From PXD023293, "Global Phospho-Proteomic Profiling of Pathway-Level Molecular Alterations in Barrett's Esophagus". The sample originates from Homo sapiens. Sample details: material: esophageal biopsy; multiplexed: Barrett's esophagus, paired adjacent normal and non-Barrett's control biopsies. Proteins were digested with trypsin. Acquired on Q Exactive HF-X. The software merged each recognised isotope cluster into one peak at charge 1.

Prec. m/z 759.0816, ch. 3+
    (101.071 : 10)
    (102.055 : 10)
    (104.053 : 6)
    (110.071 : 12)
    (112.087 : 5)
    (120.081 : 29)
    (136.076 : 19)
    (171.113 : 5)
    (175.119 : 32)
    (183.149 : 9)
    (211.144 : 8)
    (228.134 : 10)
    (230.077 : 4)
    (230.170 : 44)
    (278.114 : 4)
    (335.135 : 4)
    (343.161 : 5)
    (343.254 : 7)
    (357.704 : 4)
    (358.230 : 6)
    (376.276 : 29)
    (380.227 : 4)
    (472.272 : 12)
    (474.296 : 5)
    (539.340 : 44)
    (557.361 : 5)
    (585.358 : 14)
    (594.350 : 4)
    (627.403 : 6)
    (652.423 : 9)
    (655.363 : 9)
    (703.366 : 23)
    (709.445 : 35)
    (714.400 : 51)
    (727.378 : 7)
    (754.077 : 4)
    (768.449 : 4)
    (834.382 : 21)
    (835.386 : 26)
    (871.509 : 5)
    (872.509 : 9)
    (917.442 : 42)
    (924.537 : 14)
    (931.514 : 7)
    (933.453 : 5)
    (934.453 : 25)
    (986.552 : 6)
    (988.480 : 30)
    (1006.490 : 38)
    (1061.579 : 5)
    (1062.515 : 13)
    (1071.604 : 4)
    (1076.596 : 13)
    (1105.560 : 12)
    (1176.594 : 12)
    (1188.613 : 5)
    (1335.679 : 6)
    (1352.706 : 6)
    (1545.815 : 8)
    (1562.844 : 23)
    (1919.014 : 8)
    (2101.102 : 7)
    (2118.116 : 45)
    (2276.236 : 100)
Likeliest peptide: (+229.16)-LMNDMTAVALNYGIYK(+229.16) (very high)
Theoretical neutral mass: 2274.2158 Da
Precursor mass error: +3.2 ppm
Explained intensity: 38%
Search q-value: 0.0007
Protein: Heat shock protein 105 kDa (HSPH1, Q92598)
Protein positions: 170-185
Fragment annotation:
    (101.071 : 10) unassigned
    (102.055 : 10) unassigned
    (104.053 : 6) imm(M)
    (110.071 : 12) unassigned
    (112.087 : 5) unassigned
    (120.081 : 29) unassigned
    (136.076 : 19) imm(Y)
    (171.113 : 5) unassigned
    (175.119 : 32) unassigned
    (183.149 : 9) unassigned
    (211.144 : 8) unassigned
    (228.134 : 10) unassigned
    (230.077 : 4) unassigned
    (230.170 : 44) tag ion
    (278.114 : 4) unassigned
    (335.135 : 4) internal NYG
    (343.161 : 5) unassigned
    (343.254 : 7) b1
    (357.704 : 4) unassigned
    (358.230 : 6) unassigned
    (376.276 : 29) y1
    (380.227 : 4) unassigned
    (472.272 : 12) unassigned
    (474.296 : 5) b2
    (539.340 : 44) y2
    (557.361 : 5) unassigned
    (585.358 : 14) unassigned
    (594.350 : 4) unassigned
    (627.403 : 6) unassigned
    (652.423 : 9) y3
    (655.363 : 9) unassigned
    (703.366 : 23) b4
    (709.445 : 35) y4
    (714.400 : 51) unassigned
    (727.378 : 7) unassigned
    (754.077 : 4) unassigned
    (768.449 : 4) unassigned
    (834.382 : 21) unassigned
    (835.386 : 26) unassigned
    (871.509 : 5) unassigned
    (872.509 : 9) y5
    (917.442 : 42) b6-H2O
    (924.537 : 14) unassigned
    (931.514 : 7) unassigned
    (933.453 : 5) unassigned
    (934.453 : 25) unassigned
    (986.552 : 6) y6
    (988.480 : 30) b7-H2O
    (1006.490 : 38) b7
    (1061.579 : 5) unassigned
    (1062.515 : 13) unassigned
    (1071.604 : 4) unassigned
    (1076.596 : 13) unassigned
    (1105.560 : 12) b8
    (1176.594 : 12) b9
    (1188.613 : 5) unassigned
    (1335.679 : 6) unassigned
    (1352.706 : 6) unassigned
    (1545.815 : 8) unassigned
    (1562.844 : 23) unassigned
    (1919.014 : 8) unassigned
    (2101.102 : 7) unassigned
    (2118.116 : 45) unassigned
    (2276.236 : 100) unassigned